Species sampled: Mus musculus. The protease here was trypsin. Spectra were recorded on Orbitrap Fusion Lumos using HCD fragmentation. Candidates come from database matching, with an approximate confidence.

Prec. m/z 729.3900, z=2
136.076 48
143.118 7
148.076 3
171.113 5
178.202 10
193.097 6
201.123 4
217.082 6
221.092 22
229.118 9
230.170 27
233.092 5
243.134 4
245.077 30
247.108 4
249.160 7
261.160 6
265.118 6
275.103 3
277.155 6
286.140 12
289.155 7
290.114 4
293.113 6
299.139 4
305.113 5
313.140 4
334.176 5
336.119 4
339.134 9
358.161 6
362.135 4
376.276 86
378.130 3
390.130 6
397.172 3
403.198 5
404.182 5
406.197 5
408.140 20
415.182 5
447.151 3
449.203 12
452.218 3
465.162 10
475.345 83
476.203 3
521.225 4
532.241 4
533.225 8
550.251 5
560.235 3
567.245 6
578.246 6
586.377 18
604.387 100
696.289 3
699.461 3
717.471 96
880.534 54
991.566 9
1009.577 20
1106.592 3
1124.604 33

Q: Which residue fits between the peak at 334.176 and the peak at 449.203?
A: Subtraction gives 115.027, which matches the residue mass of aspartate (D) (115.027).

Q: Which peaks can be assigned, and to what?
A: 376.276 is y1 +K[+229.1629]; 475.345 is y2 +V; 604.387 is y3 +E; 717.471 is y4 +L; 880.534 is y5 +Y; 1009.577 is y6 +E; 1124.604 is y7 +D; 221.092 is b2 +YG; 334.176 is b3 +I; 449.203 is b4 +D; 578.246 is b5 +E; 586.377 is y3-H2O; 699.461 is y4-H2O; 991.566 is y6-H2O; 1106.592 is y7-H2O; 560.235 is b5-H2O; 193.097 is a2; 550.251 is a5; 143.118 is internal-GI-CO; 171.113 is internal-GI; 201.123 is internal-ID-CO; 217.082 is internal-DE-CO; 229.118 is internal-ID; 243.134 is internal-LE; 245.077 is internal-DE; 249.160 is internal-YL-CO; 265.118 is internal-EY-CO; 275.103 is internal-EY-H2O; 277.155 is internal-YL; 286.140 is internal-GID; 293.113 is internal-EY; 358.161 is internal-IDE; 390.130 is internal-DEY-H2O; 406.197 is internal-EYL; 408.140 is internal-DEY; 415.182 is internal-GIDE; 521.225 is internal-IDEY; 136.076 is imm Y; 230.170 is whole tag

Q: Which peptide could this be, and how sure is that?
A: YGIDEYLEVK[+229.1629] (confidence 99%)

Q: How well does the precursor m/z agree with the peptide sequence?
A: Referenced to the computed m/z of 729.3899, the error is +0.1 ppm.

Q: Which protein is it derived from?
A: Succinate-semialdehyde dehydrogenase, mitochondrial (Aldh5a1, Q8BWF0), residues 507 to 516.

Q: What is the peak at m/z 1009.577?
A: That's y6 at m/z 1009.577, in other words the last 6 residues (EYLEVK), charge 1+.